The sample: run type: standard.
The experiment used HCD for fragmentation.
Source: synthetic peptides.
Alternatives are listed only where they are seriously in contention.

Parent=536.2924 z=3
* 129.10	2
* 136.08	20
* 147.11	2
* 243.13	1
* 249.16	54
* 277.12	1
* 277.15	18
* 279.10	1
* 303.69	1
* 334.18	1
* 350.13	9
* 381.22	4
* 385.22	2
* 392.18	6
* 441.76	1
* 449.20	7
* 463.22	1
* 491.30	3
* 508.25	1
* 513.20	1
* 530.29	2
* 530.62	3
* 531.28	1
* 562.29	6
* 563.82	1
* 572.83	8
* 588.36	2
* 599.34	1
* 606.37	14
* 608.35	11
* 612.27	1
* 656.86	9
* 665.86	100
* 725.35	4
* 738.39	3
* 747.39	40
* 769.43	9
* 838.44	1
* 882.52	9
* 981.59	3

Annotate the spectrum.
147.11: y1 | 381.22: y3 | 606.37: y5 | 303.69: y5++ | 769.43: y6 | 385.22: y6++ | 882.52: y7 | 441.76: y7++ | 981.59: y8 | 491.30: y8++ | 572.83: y9++ | 608.35: y10++ | 665.86: y11++ | 747.39: y12++ | 277.15: b2 | 392.18: b3 | 463.22: b4 | 725.35: b6 | 838.44: b7 | 129.10: y1-H2O | 656.86: y11-H2O++ | 738.39: y12-H2O++ | 249.16: a2 | 530.29: parent-H2O+++ | 279.10: YD internal | 334.18: AYV internal | 350.13: YDA internal | 449.20: DAYV internal | 513.20: YDAY internal | 136.08: Imm-Y | 530.62: parent-H2O+++ isotope

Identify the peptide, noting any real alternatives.
LYDAYVLYPKPHK
Probability: 99%

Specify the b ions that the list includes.
b2, b3, b4, b6 and b7.

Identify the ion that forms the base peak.
The annotation at m/z 665.86 is y11++, which stands for the last 11 residues (DAYVLYPKPHK), charge 2+.

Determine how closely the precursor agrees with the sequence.
The m/z calculates to 536.2924, so the error is -0.1 ppm.

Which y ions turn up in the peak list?
y1, y3, y5, y6, y7, y8, y9, y10, y11 and y12.